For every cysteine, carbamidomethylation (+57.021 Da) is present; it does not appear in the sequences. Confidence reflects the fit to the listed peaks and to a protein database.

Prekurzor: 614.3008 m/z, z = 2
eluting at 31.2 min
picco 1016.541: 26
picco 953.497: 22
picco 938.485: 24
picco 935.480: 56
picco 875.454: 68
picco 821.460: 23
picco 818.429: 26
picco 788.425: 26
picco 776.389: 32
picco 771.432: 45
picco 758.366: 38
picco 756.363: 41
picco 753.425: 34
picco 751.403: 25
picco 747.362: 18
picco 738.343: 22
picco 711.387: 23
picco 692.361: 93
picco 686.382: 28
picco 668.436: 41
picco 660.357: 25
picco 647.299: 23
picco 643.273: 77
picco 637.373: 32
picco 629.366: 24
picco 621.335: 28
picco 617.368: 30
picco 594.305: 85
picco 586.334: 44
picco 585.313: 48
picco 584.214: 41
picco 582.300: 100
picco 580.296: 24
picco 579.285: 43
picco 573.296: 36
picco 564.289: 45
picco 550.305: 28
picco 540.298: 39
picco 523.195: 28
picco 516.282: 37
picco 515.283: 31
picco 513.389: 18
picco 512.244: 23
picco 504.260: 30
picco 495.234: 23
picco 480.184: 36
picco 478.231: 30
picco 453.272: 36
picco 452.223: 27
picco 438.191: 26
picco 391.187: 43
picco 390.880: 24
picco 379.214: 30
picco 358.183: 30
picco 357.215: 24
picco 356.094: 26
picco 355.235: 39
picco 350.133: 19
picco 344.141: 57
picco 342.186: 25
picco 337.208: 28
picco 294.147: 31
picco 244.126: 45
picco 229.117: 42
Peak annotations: [(294.147, "y2+"), (643.273, "y5+"), (756.363, "y6+"), (229.117, "b2+"), (344.141, "b3+"), (585.313, "b5+"), (686.382, "b6+"), (478.231, "y4-CH4SO+"), (692.361, "y6-CH4SO+"), (738.343, "y6-H2O+"), (935.480, "y8-CH4SO+"), (582.300, "precursor-CH4SO++")]
Best match: DLDKLTTM(+15.99)M(+15.99)K (99%)
Modified residues: oxidation on M8 and oxidation on M9
Elemental formula: C50H90N12O19S2
Theoretical neutral mass: 1226.5887 Da
Share of listed intensity explained: 27%
Bonds covered: 6 of 9
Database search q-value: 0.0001
Source protein: Apolipoprotein M (LOC116050960, A0A8D0AEG5)
Observed mass: 1226.587 Da

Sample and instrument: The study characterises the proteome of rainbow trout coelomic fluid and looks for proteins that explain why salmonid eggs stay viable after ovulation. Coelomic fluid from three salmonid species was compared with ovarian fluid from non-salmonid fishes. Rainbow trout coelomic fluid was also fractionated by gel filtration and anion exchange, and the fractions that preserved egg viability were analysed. The proteins underwent trypsin digestion. Run on timsTOF Pro.